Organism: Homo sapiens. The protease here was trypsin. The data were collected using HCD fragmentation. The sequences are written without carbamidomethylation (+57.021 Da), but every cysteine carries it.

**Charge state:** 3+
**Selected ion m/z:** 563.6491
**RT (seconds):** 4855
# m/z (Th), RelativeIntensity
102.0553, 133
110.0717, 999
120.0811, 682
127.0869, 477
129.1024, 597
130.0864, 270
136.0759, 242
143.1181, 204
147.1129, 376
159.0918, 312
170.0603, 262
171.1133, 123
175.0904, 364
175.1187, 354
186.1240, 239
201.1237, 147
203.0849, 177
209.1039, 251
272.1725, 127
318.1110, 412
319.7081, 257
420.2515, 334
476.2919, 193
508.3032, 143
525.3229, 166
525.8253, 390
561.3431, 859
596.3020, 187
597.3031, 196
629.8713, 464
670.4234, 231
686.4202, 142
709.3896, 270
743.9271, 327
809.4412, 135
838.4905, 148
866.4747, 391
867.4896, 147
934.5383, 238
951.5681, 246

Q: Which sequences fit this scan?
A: AMDLHAVLAELPRPR (very high)

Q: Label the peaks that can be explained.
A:
110.0717	imm. H
561.3431	y10²⁺
629.8713	y11²⁺
318.1110	b3
525.8253	y9²⁺
175.0904	a2
175.1187	y1
743.9271	y13²⁺
709.3896	b13²⁺
319.7081	y5²⁺
209.1039	HA internal
951.5681	y8
934.5383	y8-NH3
143.1181	AV-CO internal
476.2919	y8²⁺
203.0849	b2
525.3229	y4
838.4905	y7
508.3032	y4-NH3
686.4202	y12²⁺
809.4412	y14²⁺
102.0553	imm. E
272.1725	y2
171.1133	AV internal

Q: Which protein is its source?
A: Nuclear receptor-binding protein 2 (NRBP2, Q9NSY0), residues 338 to 352.

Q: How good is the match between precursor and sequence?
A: The theoretical value, m/z 563.6470, yields a relative error of +3.7 ppm.

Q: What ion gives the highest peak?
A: m/z 110.0717 is imm. H: the immonium ion of histidine.